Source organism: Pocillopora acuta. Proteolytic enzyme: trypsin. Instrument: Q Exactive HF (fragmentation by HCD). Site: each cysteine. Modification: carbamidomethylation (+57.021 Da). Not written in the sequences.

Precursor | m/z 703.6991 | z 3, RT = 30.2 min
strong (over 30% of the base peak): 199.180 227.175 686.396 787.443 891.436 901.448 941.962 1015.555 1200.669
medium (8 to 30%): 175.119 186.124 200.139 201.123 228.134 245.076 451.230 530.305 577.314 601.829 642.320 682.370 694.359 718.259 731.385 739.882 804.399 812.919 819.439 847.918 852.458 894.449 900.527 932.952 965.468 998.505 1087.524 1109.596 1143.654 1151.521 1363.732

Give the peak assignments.
- 199.180: a_2
- 941.962: y_17^2
- 1015.555: y_9
- 686.396: y_6
- 787.443: y_7
- 227.175: b_2
- 891.436: y_16^2
- 1200.669: y_11
- 900.527: y_8
- 847.918: y_15^2
- 530.305: y_4
- 682.370: y_12^2
- 998.505: y_18^2
- 175.119: y_1
- 228.134: internal VQ
- 804.399: y_14^2
- 739.882: y_13^2
- 200.139: internal VQ-CO
- 245.076: internal ED
- 1363.732: y_12
- 1143.654: y_10
- 186.124: internal GK
- 932.952: y_17-H2O^2

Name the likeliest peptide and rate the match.
LLTSSEDYGKDLTGVQNLR (0.99)

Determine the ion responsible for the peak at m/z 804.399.
m/z 804.399 is labelled y_14^2, which refers to the last 14 residues (EDYGKDLTGVQNLR), charge 2+.

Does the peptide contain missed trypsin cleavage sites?
1 missed: after K10.

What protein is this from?
SH3 domain-containing protein (pdam_00010730, A0A3M6UK04, Pocillopora damicornis), residues 1717 to 1735; number of other genes with the same peptide: 1.

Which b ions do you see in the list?
b2.